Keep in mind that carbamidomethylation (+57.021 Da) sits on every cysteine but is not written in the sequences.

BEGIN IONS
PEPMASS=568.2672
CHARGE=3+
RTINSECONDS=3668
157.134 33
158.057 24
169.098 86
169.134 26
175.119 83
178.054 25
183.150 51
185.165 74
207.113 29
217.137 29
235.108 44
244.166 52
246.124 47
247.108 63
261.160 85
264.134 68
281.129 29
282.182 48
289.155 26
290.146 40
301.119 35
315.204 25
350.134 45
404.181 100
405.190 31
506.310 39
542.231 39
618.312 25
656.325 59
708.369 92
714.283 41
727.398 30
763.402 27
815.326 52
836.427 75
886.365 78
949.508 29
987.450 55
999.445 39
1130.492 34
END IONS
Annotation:
* 175.119 = y1+
* 886.365 = y8+
* 264.134 = a2+
* 815.326 = y7+
* 282.182 = internal-PAI
* 714.283 = y6+
* 290.146 = y2+
* 542.231 = y4+
* 999.445 = y9+
* 1130.492 = y10+
Call: QYPAIMLATGDHDDR - 99%
PTMs: none; Molecular formula: C72H111N21O25S; Monoisotopic mass: 1701.7781 Da; Matched intensity: 27%; Bonds covered: 8 of 14

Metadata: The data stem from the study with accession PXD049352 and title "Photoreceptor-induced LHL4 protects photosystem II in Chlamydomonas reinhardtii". Species of origin: Chlamydomonas reinhardtii. Proteins were digested with trypsin. Acquisition instrument: Orbitrap Exploris 480.